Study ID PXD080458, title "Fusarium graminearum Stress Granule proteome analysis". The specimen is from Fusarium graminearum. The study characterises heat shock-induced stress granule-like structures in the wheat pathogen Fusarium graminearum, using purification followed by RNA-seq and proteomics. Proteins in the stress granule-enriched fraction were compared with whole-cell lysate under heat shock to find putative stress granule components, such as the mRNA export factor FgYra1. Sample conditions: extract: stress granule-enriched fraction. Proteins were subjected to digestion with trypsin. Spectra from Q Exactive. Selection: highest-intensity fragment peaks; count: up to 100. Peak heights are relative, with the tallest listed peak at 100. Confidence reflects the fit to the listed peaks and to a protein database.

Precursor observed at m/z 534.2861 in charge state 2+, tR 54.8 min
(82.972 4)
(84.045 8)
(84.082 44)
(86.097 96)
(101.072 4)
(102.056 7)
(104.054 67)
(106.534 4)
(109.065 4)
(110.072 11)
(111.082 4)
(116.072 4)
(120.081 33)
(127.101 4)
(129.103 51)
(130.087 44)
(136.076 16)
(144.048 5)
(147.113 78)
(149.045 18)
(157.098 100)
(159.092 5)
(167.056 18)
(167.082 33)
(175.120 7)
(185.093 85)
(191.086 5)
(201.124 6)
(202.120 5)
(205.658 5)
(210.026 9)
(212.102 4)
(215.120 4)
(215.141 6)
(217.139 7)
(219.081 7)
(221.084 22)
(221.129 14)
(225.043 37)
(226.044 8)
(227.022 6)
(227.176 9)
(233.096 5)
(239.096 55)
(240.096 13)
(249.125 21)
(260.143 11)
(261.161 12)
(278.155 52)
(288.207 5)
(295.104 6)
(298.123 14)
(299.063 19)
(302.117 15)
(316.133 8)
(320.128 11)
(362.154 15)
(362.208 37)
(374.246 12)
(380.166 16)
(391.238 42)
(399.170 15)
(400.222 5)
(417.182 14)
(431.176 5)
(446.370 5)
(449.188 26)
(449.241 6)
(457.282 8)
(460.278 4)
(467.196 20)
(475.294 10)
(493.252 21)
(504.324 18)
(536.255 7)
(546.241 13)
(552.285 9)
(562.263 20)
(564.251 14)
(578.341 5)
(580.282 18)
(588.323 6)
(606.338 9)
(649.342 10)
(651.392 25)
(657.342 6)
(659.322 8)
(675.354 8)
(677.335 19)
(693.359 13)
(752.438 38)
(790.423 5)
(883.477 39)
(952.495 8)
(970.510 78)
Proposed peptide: PSMTFLLMK
Estimated confidence: confident
Could also be: none close
Chemical formula: C49H82N10O12S2
Theoretical neutral mass: 1066.5555 Da
Precursor mass error: +2.0 ppm
Cleavages seen: 8 of 8
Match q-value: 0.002
Protein: Ubiquitin-like protease family profile domain-containing protein (FUG_LOCUS89284, A0A4E9DTP9)
Location: 214-222
Species: Gibberella zeae
Fragment annotation: 84.082 (immonium K-NH3), 86.097 (immonium L/I), 104.054 (immonium M), 120.081 (immonium F), 129.103 (y1-H2O+), 130.087 (y1-NH3+), 147.113 (y1+), 157.098 (a2+), 167.082 (b2-H2O+), 185.093 (b2+), 191.086 (SM-CO internal), 219.081 (SM internal), 221.129 (TF-CO internal), 227.176 (LL internal), 233.096 (MT internal), 249.125 (TF internal), 260.143 (y2-H2O+), 261.161 (FL internal), 278.155 (y2+), 298.123 (b3-H2O+), 302.117 (SMT-H2O internal), 316.133 (b3+), 320.128 (SMT internal), 362.154 (MTF-H2O internal), 362.208 (TFL internal), 374.246 (FLL internal), 380.166 (MTF internal), 391.238 (y3+), 399.170 (b4-H2O+), 417.182 (b4+), 467.196 (SMTF internal), 475.294 (TFLL internal), 493.252 (MTFL internal), 504.324 (y4+), 536.255 (a5+), 546.241 (b5-H2O+), 564.251 (b5+), 649.342 (a6+), 651.392 (y5+), 659.322 (b6-H2O+), 677.335 (b6+), 752.438 (y6+), 790.423 (b7+), 883.477 (y7+), 952.495 (y8-H2O+), 970.510 (y8+)